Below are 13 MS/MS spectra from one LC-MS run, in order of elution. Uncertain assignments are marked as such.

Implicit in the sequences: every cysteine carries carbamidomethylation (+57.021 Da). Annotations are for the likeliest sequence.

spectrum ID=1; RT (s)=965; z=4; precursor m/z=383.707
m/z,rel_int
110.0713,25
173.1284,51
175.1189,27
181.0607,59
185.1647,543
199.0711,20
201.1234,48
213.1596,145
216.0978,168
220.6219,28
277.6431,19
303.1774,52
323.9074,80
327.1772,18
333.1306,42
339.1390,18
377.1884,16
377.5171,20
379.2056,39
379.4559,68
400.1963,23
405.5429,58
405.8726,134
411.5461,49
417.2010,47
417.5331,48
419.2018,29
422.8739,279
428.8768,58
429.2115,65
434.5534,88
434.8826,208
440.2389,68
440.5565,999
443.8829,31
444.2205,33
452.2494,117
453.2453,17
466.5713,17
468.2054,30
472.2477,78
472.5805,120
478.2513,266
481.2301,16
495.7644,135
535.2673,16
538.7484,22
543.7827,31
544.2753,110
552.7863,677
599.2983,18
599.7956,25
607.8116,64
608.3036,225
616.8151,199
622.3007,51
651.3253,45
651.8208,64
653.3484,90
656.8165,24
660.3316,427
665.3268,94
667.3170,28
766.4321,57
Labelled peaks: 175.1189 -> y1, 303.1774 -> y2, 440.2389 -> y3, 220.6219 -> y3^2+, 277.6431 -> y4^2+, 653.3484 -> y5, 327.1772 -> y5^2+, 766.4321 -> y6, 452.2494 -> y7^2+, 495.7644 -> y8^2+, 552.7863 -> y9^2+, 616.8151 -> y10^2+, 411.5461 -> y10^3+, 660.3316 -> y11^2+, 440.5565 -> y11^3+, 478.2513 -> y12^3+, 213.1596 -> b2, 543.7827 -> y9-H2O^2+, 544.2753 -> y9-NH3^2+, 607.8116 -> y10-H2O^2+, 608.3036 -> y10-NH3^2+, 651.3253 -> y11-H2O^2+, 651.8208 -> y11-NH3^2+, 185.1647 -> a2, 379.2056 -> prec-H2O^4+, 173.1284 -> internal LS-CO, 201.1234 -> internal LS, 216.0978 -> internal SQ, 339.1390 -> internal NSH, 110.0713 -> imm H, 379.4559 -> prec-H2O^4+ iso1
Shortlist: {"VLSQNSHLVNHQR": 0.99}
Monoisotopic mass: 1530.8015 Da
Precursor neutral mass: 1530.799 Da

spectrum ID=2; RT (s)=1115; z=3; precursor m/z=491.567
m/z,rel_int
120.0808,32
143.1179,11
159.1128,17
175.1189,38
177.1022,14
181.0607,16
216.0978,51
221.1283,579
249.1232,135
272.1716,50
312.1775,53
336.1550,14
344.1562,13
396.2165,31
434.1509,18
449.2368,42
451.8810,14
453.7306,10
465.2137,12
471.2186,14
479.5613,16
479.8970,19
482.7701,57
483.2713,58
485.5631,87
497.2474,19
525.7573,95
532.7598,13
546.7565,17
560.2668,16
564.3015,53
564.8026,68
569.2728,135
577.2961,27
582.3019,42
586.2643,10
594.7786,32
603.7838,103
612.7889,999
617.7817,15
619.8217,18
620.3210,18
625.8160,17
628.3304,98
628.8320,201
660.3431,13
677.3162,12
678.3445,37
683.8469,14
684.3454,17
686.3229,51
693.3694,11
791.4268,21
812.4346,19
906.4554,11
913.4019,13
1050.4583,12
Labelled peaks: 175.1189 -> y1, 312.1775 -> y2, 449.2368 -> y3, 577.2961 -> y4, 678.3445 -> y5, 791.4268 -> y6, 396.2165 -> y6^2+, 906.4554 -> y7, 453.7306 -> y7^2+, 497.2474 -> y8^2+, 525.7573 -> y9^2+, 569.2728 -> y10^2+, 612.7889 -> y11^2+, 686.3229 -> y12^2+, 249.1232 -> b2, 336.1550 -> b3, 560.2668 -> y4-NH3, 603.7838 -> y11-H2O^2+, 677.3162 -> y12-H2O^2+, 221.1283 -> a2, 485.5631 -> prec-H2O^3+, 120.0808 -> imm F
Shortlist: {"TFSSGSDLTQHHR": 0.99}
Monoisotopic mass: 1471.6804 Da
Precursor neutral mass: 1471.679 Da

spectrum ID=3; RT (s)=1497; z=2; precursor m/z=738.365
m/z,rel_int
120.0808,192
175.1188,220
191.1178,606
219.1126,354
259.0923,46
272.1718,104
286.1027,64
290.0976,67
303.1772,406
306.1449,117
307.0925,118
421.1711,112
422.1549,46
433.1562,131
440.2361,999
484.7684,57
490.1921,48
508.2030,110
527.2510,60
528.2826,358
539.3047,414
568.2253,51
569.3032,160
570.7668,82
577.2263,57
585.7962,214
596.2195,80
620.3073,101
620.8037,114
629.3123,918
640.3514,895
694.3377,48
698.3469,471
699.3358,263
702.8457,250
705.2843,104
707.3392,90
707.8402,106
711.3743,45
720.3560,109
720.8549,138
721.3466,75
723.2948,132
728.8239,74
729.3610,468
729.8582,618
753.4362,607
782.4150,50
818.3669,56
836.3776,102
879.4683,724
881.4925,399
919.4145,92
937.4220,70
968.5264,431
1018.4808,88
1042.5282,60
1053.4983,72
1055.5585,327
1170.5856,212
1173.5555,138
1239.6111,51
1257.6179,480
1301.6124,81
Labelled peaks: 175.1188 -> y1, 303.1772 -> y2, 440.2361 -> y3, 539.3047 -> y4, 640.3514 -> y5, 753.4362 -> y6, 881.4925 -> y7, 968.5264 -> y8, 484.7684 -> y8^2+, 1055.5585 -> y9, 528.2826 -> y9^2+, 1170.5856 -> y10, 585.7962 -> y10^2+, 1257.6179 -> y11, 629.3123 -> y11^2+, 702.8457 -> y12^2+, 219.1126 -> b2, 306.1449 -> b3, 421.1711 -> b4, 508.2030 -> b5, 723.2948 -> b7, 836.3776 -> b8, 937.4220 -> b9, 1173.5555 -> b11, 1301.6124 -> b12, 1239.6111 -> y11-H2O, 620.3073 -> y11-H2O^2+, 620.8037 -> y11-NH3^2+, 694.3377 -> y12-NH3^2+, 490.1921 -> b5-H2O, 577.2263 -> b6-H2O, 705.2843 -> b7-H2O, 818.3669 -> b8-H2O, 919.4145 -> b9-H2O, 1018.4808 -> b10-H2O, 191.1178 -> a2, 729.3610 -> prec-H2O^2+, 729.8582 -> prec-NH3^2+, 290.0976 -> internal SDS, 120.0808 -> imm F
Shortlist: {"AFSDSSQLTVHQR": 0.99}
Monoisotopic mass: 1474.7165 Da
Precursor neutral mass: 1474.715 Da

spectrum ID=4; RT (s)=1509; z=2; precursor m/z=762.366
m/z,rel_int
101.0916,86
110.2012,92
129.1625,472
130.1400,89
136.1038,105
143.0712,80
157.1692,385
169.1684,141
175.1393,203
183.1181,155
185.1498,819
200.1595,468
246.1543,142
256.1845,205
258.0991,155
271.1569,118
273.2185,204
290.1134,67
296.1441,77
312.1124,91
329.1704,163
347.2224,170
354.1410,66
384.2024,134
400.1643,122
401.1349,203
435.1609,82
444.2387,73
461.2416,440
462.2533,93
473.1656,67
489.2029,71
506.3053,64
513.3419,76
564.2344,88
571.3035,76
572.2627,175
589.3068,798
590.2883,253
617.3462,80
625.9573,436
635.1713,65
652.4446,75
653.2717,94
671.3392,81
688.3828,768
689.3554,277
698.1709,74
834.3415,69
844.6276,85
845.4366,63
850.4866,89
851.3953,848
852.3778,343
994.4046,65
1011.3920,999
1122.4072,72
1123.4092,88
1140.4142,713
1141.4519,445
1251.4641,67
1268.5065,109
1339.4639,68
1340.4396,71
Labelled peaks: 246.1543 -> y2, 461.2416 -> y4, 589.3068 -> y5, 688.3828 -> y6, 571.3035 -> y5-H2O, 671.3392 -> y6-NH3
Shortlist: {"LAAQECYVQNTAR": 0.90}
Monoisotopic mass: 1522.7198 Da
Precursor neutral mass: 1522.717 Da

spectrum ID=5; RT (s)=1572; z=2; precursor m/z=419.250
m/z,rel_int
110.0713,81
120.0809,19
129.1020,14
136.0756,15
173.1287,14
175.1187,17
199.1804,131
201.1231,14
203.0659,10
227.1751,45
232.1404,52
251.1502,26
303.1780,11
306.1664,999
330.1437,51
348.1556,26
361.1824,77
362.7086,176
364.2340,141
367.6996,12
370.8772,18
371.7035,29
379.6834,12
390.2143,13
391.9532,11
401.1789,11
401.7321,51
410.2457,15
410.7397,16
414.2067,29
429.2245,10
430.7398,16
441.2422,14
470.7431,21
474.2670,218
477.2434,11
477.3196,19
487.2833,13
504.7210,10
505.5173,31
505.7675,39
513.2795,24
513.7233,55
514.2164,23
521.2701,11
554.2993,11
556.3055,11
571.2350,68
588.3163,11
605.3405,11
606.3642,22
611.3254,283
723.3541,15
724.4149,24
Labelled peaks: 175.1187 -> y1, 232.1404 -> y2, 361.1824 -> y3, 474.2670 -> y4, 611.3254 -> y5, 306.1664 -> y5^2+, 724.4149 -> y6, 362.7086 -> y6^2+, 227.1751 -> b2, 364.2340 -> b3, 477.3196 -> b4, 606.3642 -> b5, 199.1804 -> a2, 410.2457 -> prec-H2O^2+, 410.7397 -> prec-NH3^2+, 251.1502 -> internal LH, 110.0713 -> imm H
Shortlist: {"LLHLEGR": 0.99}
Monoisotopic mass: 836.4868 Da
Precursor neutral mass: 836.485 Da

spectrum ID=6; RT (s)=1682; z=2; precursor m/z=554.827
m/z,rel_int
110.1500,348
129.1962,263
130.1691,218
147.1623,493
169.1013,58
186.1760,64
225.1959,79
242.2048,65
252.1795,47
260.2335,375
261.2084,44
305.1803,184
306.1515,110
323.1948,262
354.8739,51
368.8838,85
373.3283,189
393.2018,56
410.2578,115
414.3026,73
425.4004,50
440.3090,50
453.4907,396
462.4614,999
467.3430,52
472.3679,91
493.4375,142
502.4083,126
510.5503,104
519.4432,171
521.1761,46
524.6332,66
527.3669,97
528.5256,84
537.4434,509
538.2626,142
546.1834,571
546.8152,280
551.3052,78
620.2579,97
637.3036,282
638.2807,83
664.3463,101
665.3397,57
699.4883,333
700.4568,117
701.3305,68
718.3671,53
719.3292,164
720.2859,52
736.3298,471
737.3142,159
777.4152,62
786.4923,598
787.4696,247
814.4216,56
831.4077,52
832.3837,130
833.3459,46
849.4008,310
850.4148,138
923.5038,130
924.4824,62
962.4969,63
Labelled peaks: 699.4883 -> y7, 637.3036 -> b7, 718.3671 -> b8-H2O
Shortlist: {"ANHSGAVVLLK": 0.60}
Precursor neutral mass: 1107.639 Da

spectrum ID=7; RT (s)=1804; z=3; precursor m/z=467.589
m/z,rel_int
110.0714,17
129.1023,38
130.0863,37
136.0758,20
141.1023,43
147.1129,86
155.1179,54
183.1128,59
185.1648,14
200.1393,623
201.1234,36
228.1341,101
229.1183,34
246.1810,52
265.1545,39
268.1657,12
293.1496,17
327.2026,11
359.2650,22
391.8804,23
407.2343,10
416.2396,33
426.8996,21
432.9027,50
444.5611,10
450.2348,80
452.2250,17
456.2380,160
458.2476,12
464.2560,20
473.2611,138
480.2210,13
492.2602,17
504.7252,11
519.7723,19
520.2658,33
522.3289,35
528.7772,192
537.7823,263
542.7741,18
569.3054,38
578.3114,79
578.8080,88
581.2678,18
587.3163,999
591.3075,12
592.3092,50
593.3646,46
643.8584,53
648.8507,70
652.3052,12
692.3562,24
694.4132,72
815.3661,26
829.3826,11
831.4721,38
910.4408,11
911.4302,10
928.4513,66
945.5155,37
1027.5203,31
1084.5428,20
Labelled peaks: 147.1129 -> y1, 246.1810 -> y2, 359.2650 -> y3, 522.3289 -> y4, 593.3646 -> y5, 694.4132 -> y6, 831.4721 -> y7, 416.2396 -> y7^2+, 945.5155 -> y8, 473.2611 -> y8^2+, 537.7823 -> y9^2+, 587.3163 -> y10^2+, 391.8804 -> y10^3+, 643.8584 -> y11^2+, 228.1341 -> b2, 327.2026 -> b3, 129.1023 -> y1-H2O, 130.0863 -> y1-NH3, 407.2343 -> y7-H2O^2+, 464.2560 -> y8-H2O^2+, 528.7772 -> y9-H2O^2+, 578.3114 -> y10-H2O^2+, 578.8080 -> y10-NH3^2+, 200.1393 -> a2, 201.1234 -> internal VE-CO, 229.1183 -> internal VE, 480.2210 -> internal VENH, 110.0714 -> imm H, 136.0758 -> imm Y
Shortlist: {"NIVENHTAYLVK": 0.99}
Monoisotopic mass: 1399.7460 Da
Precursor neutral mass: 1399.745 Da

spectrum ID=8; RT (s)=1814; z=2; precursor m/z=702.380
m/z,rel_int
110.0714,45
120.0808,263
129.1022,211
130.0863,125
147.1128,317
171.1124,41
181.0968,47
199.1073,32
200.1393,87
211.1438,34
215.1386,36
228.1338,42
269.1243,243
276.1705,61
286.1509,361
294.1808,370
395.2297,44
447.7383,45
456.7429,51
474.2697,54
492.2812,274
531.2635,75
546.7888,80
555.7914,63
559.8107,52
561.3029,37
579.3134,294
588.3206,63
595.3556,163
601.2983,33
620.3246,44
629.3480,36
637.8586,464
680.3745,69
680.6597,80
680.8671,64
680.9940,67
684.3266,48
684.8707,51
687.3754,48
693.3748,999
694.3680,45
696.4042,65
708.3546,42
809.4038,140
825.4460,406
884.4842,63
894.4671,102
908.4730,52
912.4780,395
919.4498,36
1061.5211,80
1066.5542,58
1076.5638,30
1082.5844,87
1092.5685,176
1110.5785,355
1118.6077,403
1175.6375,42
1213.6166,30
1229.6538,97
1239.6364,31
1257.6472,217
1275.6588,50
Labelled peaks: 147.1128 -> y1, 294.1808 -> y2, 395.2297 -> y3, 492.2812 -> y4, 579.3134 -> y5, 708.3546 -> y6, 809.4038 -> y7, 908.4730 -> y8, 1118.6077 -> y10, 559.8107 -> y10^2+, 637.8586 -> y11^2+, 286.1509 -> b2, 595.3556 -> b5, 696.4042 -> b6, 825.4460 -> b7, 912.4780 -> b8, 456.7429 -> b8^2+, 1110.5785 -> b10, 555.7914 -> b10^2+, 1257.6472 -> b11, 129.1022 -> y1-H2O, 130.0863 -> y1-NH3, 276.1705 -> y2-H2O, 474.2697 -> y4-H2O, 561.3029 -> y5-H2O, 629.3480 -> y11-NH3^2+, 269.1243 -> b2-NH3, 894.4671 -> b8-H2O, 447.7383 -> b8-H2O^2+, 1092.5685 -> b10-H2O, 546.7888 -> b10-H2O^2+, 1239.6364 -> b11-H2O, 620.3246 -> b11-H2O^2+, 884.4842 -> a8, 1082.5844 -> a10, 1229.6538 -> a11, 693.3748 -> prec-H2O^2+, 171.1124 -> internal PT-CO, 181.0968 -> internal PT-H2O, 199.1073 -> internal PT, 211.1438 -> internal PL, 120.0808 -> imm F
Shortlist: {"ERPLVTESPTFK": 0.99}
Monoisotopic mass: 1402.7456 Da
Precursor neutral mass: 1402.745 Da

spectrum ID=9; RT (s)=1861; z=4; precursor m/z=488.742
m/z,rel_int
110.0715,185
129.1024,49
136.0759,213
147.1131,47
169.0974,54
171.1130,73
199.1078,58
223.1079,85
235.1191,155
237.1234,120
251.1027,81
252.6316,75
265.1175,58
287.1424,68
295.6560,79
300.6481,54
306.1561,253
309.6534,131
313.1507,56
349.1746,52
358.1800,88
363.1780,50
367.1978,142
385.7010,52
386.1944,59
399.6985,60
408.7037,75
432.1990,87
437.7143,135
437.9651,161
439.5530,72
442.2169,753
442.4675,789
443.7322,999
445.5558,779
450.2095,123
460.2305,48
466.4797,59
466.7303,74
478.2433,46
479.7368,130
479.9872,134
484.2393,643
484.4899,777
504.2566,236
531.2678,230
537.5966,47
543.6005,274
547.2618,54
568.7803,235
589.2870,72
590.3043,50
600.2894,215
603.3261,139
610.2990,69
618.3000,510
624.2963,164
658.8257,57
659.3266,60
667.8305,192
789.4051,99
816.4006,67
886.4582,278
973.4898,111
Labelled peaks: 147.1131 -> y1, 367.1978 -> y3, 504.2566 -> y4, 252.6316 -> y4^2+, 603.3261 -> y5, 789.4051 -> y6, 886.4582 -> y7, 443.7322 -> y7^2+, 973.4898 -> y8, 568.7803 -> y9^2+, 667.8305 -> y11^2+, 445.5558 -> y11^3+, 169.0974 -> b2, 306.1561 -> b3, 460.2305 -> b5, 531.2678 -> b6, 618.3000 -> b7, 309.6534 -> b7^2+, 358.1800 -> b8^2+, 816.4006 -> b9, 408.7037 -> b9^2+, 129.1024 -> y1-H2O, 478.2433 -> y8-H2O^2+, 610.2990 -> y10-H2O^2+, 658.8257 -> y11-H2O^2+, 442.2169 -> b5-H2O, 600.2894 -> b7-H2O, 300.6481 -> b7-H2O^2+, 349.1746 -> b8-H2O^2+, 399.6985 -> b9-H2O^2+, 590.3043 -> a7, 484.2393 -> prec-H2O^4+, 484.4899 -> prec-NH3^4+, 171.1130 -> internal PT-CO, 199.1078 -> internal PT, 223.1079 -> internal YS-CO, 235.1191 -> internal PH, 237.1234 -> internal TY-CO, 251.1027 -> internal YS, 265.1175 -> internal TY, 313.1507 -> internal PGAS, 363.1780 -> internal HPGA, 547.2618 -> internal PHPGAS, 110.0715 -> imm H, 136.0759 -> imm Y, 659.3266 -> y11-H2O^2+ iso1
Shortlist: {"APHPGASPTYSPWVHGYK": 0.99}
Monoisotopic mass: 1950.9377 Da
Precursor neutral mass: 1950.939 Da

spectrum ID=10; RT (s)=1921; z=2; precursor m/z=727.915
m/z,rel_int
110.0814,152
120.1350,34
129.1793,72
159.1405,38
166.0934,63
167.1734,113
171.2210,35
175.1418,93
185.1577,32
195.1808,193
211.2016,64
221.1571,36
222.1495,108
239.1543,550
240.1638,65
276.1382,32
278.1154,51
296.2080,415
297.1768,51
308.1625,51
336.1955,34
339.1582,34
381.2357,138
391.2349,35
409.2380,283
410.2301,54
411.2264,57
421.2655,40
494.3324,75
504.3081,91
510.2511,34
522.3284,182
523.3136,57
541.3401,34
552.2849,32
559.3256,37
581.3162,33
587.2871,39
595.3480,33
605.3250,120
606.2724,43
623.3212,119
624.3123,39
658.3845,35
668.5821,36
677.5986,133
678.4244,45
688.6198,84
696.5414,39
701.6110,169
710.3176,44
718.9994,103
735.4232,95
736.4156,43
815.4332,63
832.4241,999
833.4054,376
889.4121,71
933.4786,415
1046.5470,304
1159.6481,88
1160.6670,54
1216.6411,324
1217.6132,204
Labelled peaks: 735.4232 -> y7
Shortlist: {"THGLLTPGGPIHVR": 0.60}
Precursor neutral mass: 1453.815 Da

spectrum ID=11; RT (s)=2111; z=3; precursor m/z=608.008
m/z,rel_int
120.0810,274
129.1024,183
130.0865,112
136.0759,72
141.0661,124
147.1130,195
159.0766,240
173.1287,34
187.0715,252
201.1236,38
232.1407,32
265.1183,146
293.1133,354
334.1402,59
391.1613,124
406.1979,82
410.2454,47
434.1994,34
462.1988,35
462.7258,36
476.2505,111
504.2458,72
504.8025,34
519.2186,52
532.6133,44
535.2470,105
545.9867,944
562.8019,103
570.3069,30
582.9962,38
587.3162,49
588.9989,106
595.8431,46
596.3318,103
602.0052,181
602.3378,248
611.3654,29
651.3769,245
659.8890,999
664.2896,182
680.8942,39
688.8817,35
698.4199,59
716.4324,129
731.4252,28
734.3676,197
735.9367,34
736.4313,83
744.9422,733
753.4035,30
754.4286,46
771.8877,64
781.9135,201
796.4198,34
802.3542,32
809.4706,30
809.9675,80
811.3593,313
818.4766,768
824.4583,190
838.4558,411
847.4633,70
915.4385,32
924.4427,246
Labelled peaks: 147.1130 -> y1, 698.4199 -> y7, 504.8025 -> y10^2+, 611.3654 -> y12^2+, 659.8890 -> y13^2+, 716.4324 -> y14^2+, 744.9422 -> y15^2+, 818.4766 -> y16^2+, 545.9867 -> y16^3+, 588.9989 -> y17^3+, 187.0715 -> b2, 334.1402 -> b3, 391.1613 -> b4, 504.2458 -> b5, 562.8019 -> b11^2+, 753.4035 -> b15^2+, 781.9135 -> b16^2+, 838.4558 -> b17^2+, 129.1024 -> y1-H2O, 130.0865 -> y1-NH3, 651.3769 -> y13-NH3^2+, 736.4313 -> y15-NH3^2+, 809.9675 -> y16-NH3^2+, 159.0766 -> a2, 476.2505 -> a5, 602.0052 -> prec-H2O^3+, 602.3378 -> prec-NH3^3+, 120.0810 -> imm F
Shortlist: {"GEFGLPGRPGRPGLNGLK": 0.99}
Monoisotopic mass: 1821.0009 Da
Precursor neutral mass: 1821.002 Da

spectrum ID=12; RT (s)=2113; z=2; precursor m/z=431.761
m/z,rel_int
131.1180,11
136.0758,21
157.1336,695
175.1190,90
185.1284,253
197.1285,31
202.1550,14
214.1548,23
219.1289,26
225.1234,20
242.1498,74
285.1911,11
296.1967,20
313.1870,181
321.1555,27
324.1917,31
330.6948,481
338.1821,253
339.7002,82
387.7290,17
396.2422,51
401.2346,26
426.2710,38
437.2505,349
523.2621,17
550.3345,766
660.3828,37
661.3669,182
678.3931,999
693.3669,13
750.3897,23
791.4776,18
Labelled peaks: 175.1190 -> y1, 338.1821 -> y2, 437.2505 -> y3, 550.3345 -> y4, 678.3931 -> y5, 339.7002 -> y5^2+, 791.4776 -> y6, 396.2422 -> y6^2+, 185.1284 -> b2, 313.1870 -> b3, 426.2710 -> b4, 321.1555 -> y2-NH3, 661.3669 -> y5-NH3, 387.7290 -> y6-NH3^2+, 157.1336 -> a2, 285.1911 -> a3, 214.1548 -> internal LQ-CO, 242.1498 -> internal LQ, 136.0758 -> imm Y
Shortlist: {"ALQLVYR": 0.99}
Monoisotopic mass: 861.5072 Da
Precursor neutral mass: 861.507 Da

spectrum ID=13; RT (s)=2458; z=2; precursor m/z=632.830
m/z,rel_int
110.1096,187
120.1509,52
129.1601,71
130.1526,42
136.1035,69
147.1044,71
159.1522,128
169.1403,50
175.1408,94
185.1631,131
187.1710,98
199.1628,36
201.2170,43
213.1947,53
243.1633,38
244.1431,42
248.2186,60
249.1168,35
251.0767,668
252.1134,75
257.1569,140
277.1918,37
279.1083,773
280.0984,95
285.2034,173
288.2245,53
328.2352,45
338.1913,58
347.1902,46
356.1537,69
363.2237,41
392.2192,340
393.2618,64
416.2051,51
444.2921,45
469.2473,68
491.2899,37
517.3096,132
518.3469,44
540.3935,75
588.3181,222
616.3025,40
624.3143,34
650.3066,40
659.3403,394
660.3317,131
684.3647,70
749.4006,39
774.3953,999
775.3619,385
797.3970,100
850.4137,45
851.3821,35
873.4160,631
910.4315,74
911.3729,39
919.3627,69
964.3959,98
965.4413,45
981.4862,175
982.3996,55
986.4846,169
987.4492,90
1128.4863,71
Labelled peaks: 517.3096 -> y4, 774.3953 -> y7, 624.3143 -> prec-NH3^2+
Shortlist: {"DYLVDAATQIR": 0.60}
Precursor neutral mass: 1263.645 Da

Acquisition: Experimental condition: run type: standard. Frag. method: HCD. Origin: chemical peptide synthesis.